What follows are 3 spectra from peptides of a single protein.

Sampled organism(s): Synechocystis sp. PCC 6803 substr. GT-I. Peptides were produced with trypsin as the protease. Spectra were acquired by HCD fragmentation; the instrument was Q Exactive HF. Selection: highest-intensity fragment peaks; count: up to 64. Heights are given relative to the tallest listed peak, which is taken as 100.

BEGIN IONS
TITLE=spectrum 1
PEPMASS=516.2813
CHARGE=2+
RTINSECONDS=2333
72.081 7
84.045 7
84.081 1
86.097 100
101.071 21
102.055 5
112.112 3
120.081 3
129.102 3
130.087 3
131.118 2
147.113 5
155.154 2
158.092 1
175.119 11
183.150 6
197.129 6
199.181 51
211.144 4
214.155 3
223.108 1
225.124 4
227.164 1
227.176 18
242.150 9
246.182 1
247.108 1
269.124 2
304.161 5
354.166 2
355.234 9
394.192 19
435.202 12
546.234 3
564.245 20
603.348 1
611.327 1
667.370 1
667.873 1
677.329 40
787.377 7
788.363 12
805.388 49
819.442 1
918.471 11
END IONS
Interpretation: ILQLEMER - almost certain, 99%
Peak annotations: imm(L/I) 86.097 | a2 199.181 | y6 805.388 | y5 677.329 | imm(Q) 101.071 | y4 564.245 | y6-H2O^2+ 394.192 | b2 227.176 | y6-NH3 788.363 | y3 435.202 | y7 918.471 | y1 175.119 | int(LQ) 242.150 | b3 355.234 | imm(E-H2O) 84.045 | y6-H2O 787.377 | imm(E) 102.055 | y2 304.161 | int(LQ-CO) 214.155 | y4-H2O 546.234 | y1-NH3 158.092

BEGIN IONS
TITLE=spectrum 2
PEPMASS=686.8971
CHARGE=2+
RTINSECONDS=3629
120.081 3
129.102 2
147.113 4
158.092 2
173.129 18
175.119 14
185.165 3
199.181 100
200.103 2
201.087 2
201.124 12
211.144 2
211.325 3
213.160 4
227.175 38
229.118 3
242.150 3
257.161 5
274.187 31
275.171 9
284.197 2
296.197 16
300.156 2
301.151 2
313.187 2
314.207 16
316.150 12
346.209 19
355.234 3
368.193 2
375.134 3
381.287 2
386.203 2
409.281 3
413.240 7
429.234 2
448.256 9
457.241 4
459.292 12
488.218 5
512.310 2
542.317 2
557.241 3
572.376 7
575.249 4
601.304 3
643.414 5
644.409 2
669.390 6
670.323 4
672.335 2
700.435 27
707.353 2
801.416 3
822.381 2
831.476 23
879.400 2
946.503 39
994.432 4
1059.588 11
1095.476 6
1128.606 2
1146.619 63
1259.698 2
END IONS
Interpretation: LISLDMGALIAGAK - almost certain, 99%
Peak annotations: a2 199.181 | y12 1146.619 | y10 946.503 | b2 227.175 | y8 700.435 | y9 831.476 | y4 346.209 | b3 314.207 | b3-H2O 296.197 | y2-NH3 201.124 | int(SLD) 316.150 | y5 459.292 | y11 1059.588 | y3 275.171 | y6 572.376 | y7 643.414 | y3-H2O 257.161 | y1 147.113 | b8 801.416 | int(LD) 229.118 | int(DMGA) 375.134 | int(GALI) 355.234 | b4-H2O 409.281 | int(GAL) 242.150 | int(ISLD) 429.234 | int(AGA) 200.103 | b5 542.317 | y13 1259.698 | y12-H2O 1128.606 | int(IAGA) 313.187 | y1-H2O 129.102

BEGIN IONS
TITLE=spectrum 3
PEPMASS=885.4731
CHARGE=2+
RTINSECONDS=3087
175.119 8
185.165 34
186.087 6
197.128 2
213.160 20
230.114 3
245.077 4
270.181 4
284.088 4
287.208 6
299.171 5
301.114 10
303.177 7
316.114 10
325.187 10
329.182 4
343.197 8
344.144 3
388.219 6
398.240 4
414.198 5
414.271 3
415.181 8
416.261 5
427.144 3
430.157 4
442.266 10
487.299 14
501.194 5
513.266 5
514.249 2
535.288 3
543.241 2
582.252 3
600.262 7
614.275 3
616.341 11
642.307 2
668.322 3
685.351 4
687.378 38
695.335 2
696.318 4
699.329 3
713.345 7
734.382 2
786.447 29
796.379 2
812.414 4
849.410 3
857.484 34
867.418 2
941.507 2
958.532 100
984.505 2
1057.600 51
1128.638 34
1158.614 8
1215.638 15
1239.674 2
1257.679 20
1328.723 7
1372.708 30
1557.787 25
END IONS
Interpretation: VIGQDEAVTAVAEAIQR - almost certain, 99%
Peak annotations: y9 958.532 | y10 1057.600 | y6 687.378 | y8 857.484 | y11 1128.638 | a2 185.165 | y13 1372.708 | y7 786.447 | y15 1557.787 | b2 213.160 | y12 1257.679 | y4 487.299 | y5 616.341 | int(GQD) 301.114 | int(DEA) 316.114 | int(DEAV) 415.181 | y1 175.119 | b7 713.345 | y2 303.177 | int(GQ) 186.087 | int(IGQD) 414.198 | b5 513.266 | y3 416.261 | int(IGQ) 299.171 | int(GQDE) 430.157 | b4 398.240 | b3 270.181 | int(DE) 245.077 | a7 685.351 | b8 812.414 | b7-NH3 696.318 | y9-NH3 941.507 | b10 984.505 | b6 642.307 | b7-H2O 695.335 | y12-H2O 1239.674
Likely co-fragmented peptide: ITQVIGPVIDAQFPSGK/2 at m/z 885.49, with b3 343.197 | y4 388.219 | b4 442.266 | y5 535.288 | y7 734.382 | y8 849.410 | y11 1158.614 | y12 1215.638 | y13 1328.723

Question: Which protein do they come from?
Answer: Chaperone protein ClpB 2 (clpB2, P74361).

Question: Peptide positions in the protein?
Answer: LISLDMGALIAGAK (239-252), ILQLEMER (421-428), VIGQDEAVTAVAEAIQR (576-592).

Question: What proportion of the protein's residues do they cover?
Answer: Coverage = 39/872 residues = 4%.